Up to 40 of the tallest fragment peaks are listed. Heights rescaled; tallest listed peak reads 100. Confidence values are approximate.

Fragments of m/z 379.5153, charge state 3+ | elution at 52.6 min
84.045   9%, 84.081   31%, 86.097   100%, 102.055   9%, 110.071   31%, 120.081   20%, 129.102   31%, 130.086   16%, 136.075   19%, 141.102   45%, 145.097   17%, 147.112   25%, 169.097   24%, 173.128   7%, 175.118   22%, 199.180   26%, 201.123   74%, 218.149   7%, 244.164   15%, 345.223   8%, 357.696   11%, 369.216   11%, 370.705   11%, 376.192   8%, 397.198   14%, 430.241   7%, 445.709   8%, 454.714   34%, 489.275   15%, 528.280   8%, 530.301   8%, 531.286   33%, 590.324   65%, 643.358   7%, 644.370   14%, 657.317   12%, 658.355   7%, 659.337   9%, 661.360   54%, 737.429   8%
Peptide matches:
  DIDREEFGR	90%
Monoisotopic mass: 1135.5258 Da
Mass error: -1.5 ppm
Cleavages seen: 3 of 8
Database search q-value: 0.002
Protein match: ARF guanine-nucleotide exchange factor 2 (GEA2, P39993)
Protein positions: 538-546
Taxon: Saccharomyces cerevisiae
Residues the ladder does not order: D1-I2, R4-G8
Peak assignments:
  86.097 imm(L/I)
  201.123 a2
  454.714 y7^2
  175.118 y1
  120.081 imm(F)
  397.198 y6^2
  102.055 imm(E)
  84.045 imm(E-H2O)
  445.709 y7-H2O^2

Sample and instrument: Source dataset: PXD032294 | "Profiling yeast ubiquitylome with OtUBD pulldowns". Derived from Saccharomyces cerevisiae. The sample: material: whole cell lysate, affinity pulldown eluate; medium: YPD; time: mid-exponential phase. Enzymatic digestion was performed using trypsin. Instrument used: Q Exactive.